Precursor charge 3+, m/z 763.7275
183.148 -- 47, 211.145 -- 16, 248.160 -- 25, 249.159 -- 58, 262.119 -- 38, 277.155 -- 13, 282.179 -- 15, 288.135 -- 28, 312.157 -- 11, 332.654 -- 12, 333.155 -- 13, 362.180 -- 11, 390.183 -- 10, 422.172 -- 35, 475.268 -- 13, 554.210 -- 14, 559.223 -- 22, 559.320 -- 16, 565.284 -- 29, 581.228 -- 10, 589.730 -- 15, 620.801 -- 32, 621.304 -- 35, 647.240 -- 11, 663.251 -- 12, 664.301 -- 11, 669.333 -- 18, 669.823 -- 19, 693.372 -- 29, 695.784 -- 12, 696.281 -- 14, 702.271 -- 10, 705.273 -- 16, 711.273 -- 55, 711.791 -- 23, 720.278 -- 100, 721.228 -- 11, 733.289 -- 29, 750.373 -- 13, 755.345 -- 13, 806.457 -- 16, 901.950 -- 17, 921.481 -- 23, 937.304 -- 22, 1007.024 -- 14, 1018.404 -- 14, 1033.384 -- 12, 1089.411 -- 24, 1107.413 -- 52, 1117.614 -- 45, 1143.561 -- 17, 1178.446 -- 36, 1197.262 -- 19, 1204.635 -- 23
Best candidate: LYPIANGNNQSPVDIKTSETK (prob. 90%)
PTMs: none
Chemical formula: C99H161N27O35
Theoretical neutral mass: 2288.1648 Da
Precursor mass error: -1.8 ppm
Explained intensity: 27%
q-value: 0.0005
Observed mass: 2288.161 Da
Residues whose order the peaks leave open: L1-Y2, P3-I4, A5-Q10, P12-V13, T17-E19, T20-K21
Peak assignments: 248.16 [y2+], 249.16 [a2+], 277.16 [b2+], 282.18 [internal PIA], 312.16 [internal PVD], 559.32 [y10++], 565.28 [y5+], 693.37 [y6+], 806.46 [y7+], 901.95 [y17++], 921.48 [y8+], 1007.02 [y19++], 1117.61 [y10+], 1204.64 [y11+]

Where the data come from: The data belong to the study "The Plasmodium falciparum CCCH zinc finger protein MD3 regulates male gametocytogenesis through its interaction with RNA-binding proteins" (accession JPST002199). The sample: organism: Plasmodium falciparum. The proteins underwent trypsin digestion. Fragmented using HCD.